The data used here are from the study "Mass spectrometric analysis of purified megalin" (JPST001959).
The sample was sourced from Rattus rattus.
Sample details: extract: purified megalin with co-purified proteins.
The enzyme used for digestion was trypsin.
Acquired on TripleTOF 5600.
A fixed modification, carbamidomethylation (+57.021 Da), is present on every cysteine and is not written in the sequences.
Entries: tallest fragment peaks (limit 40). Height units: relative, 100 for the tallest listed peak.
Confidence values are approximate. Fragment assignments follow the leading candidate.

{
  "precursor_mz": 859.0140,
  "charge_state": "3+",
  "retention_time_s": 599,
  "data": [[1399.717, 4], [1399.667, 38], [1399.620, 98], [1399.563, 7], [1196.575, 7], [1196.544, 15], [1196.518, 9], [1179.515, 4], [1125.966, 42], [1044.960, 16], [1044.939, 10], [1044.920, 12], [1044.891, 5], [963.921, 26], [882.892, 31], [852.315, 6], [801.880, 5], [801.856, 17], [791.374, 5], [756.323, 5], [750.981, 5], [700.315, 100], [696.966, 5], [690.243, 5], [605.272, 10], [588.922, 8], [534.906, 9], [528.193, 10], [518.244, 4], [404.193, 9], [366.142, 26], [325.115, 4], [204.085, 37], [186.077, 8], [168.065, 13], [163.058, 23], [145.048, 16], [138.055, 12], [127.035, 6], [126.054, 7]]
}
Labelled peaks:
* 404.19 = y3 +PCK
* 518.24 = y4 +N
* 605.27 = y5 +S
* 791.37 = y7 +SV
* 138.06 = ox HexNAc fragment
* 168.07 = ox HexNAc-2H2O
* 186.08 = ox HexNAc-H2O
* 204.09 = ox HexNAc
* 366.14 = ox HexHexNAc
* 528.19 = ox Hex2HexNAc
* 534.91 = Y2+++
* 588.92 = Y3+++
* 696.97 = Y5+++
* 700.32 = Y1++
* 801.86 = Y2++
* 882.89 = Y3++
* 963.92 = Y4++
* 1044.94 = Y5++
* 1196.54 = Y0
* 1399.62 = Y1
Candidate peptides:
1) YN[+1378.4757]QSVSNPCK 0.90
Formula: C101H163N17O58S | Error: +5.9 ppm | Bonds covered: 4 of 9 | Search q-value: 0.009